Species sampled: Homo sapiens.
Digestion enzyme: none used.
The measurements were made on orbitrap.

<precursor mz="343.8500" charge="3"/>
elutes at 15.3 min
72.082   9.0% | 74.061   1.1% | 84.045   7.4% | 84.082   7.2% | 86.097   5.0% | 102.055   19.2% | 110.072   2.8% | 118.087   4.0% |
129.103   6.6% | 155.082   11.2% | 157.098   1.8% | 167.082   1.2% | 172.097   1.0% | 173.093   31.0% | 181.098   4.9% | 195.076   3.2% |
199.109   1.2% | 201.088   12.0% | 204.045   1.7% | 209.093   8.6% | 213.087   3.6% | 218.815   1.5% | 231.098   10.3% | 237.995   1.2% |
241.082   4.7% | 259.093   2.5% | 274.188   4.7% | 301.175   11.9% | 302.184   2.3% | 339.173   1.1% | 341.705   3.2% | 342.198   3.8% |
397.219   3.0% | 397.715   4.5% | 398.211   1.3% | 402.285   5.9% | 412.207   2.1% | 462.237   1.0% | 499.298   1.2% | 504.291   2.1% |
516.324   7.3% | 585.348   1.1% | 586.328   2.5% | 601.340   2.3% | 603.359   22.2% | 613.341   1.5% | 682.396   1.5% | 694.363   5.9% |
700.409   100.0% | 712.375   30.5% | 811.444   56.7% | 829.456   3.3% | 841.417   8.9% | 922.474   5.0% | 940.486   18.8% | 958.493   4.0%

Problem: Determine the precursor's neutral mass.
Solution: The m/z less the proton mass (1.00728), all multiplied by 3, is 1028.528 Da.

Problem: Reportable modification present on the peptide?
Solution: No reportable modification.

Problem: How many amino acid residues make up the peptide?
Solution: 9 residues.

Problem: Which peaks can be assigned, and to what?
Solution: 118.087: y1, 274.188: y2, 402.285: y3, 516.324: y4, 603.359: y5, 302.184: y5 2+, 700.409: y6, 829.456: y7, 958.493: y8, 201.088: b2, 499.298: y4-NH3, 585.348: y5-H2O, 586.328: y5-NH3, 682.396: y6-H2O, 341.705: y6-H2O 2+, 342.198: y6-NH3 2+, 811.444: y7-H2O, 940.486: y8-H2O, 173.093: a2, 231.098: internal EE-CO, 241.082: internal EE-H2O, 259.093: internal EE, 72.082: imm. V, 84.045: imm. E-H2O, 84.082: imm. K-NH3, 102.055: imm. E

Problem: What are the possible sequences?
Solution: AEEPSNKRV [very strong]

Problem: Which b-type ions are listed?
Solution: b2.

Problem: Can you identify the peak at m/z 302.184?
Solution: Peak at m/z 302.184, assigned y5 2+: the last 5 residues (SNKRV), charge 2+.

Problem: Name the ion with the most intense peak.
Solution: Identity of m/z 700.409: y6 - the last 6 residues (PSNKRV), charge 1+.